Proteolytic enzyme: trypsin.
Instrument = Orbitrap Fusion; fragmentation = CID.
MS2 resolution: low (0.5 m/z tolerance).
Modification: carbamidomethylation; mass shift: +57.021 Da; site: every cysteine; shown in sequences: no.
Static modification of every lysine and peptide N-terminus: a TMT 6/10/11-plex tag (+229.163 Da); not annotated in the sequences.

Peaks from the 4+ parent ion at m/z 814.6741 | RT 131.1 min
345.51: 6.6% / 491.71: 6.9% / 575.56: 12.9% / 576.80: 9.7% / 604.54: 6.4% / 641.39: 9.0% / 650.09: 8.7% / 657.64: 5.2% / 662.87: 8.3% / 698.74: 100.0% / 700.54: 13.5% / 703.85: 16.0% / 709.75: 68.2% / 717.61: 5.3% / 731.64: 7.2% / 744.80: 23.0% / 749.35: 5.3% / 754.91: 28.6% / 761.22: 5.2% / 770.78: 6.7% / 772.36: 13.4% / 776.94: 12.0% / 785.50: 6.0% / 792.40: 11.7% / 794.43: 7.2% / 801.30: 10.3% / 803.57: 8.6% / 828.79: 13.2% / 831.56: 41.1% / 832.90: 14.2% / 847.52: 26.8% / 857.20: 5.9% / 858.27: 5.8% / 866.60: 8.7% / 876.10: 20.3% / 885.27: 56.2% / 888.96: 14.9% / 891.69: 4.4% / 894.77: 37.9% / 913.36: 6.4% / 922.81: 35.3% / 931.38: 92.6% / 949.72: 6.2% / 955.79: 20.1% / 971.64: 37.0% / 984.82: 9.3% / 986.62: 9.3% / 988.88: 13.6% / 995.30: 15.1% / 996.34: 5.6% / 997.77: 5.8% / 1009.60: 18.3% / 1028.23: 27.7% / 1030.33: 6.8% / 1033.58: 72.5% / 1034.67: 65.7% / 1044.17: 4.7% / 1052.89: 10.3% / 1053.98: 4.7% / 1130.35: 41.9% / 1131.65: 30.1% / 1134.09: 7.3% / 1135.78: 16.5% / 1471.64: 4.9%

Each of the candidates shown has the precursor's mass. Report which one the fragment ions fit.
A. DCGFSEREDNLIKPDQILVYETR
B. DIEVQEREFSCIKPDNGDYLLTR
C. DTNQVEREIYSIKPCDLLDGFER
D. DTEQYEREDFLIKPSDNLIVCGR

Selected: D, DTEQYEREDFLIKPSDNLIVCGR. Looking at matched b and y ions, we get 7 for A, 7 for B, 7 for C and 28 for D.

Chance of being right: 99%
Peaks accounted for:
698.74  b9++
709.75  b13+++
717.61  y6
744.80  y11++
801.30  y12++
828.79  b11++
831.56  y7
866.60  b5
876.10  b12-H2O++
885.27  b12++
894.77  y20+++
922.81  b19+++
931.38  y14++
955.79  b20+++
988.88  y15++
995.30  b6
996.34  b6 M+1
1033.58  y9
1044.17  y16-H2O++
1052.89  y16++
1130.35  y10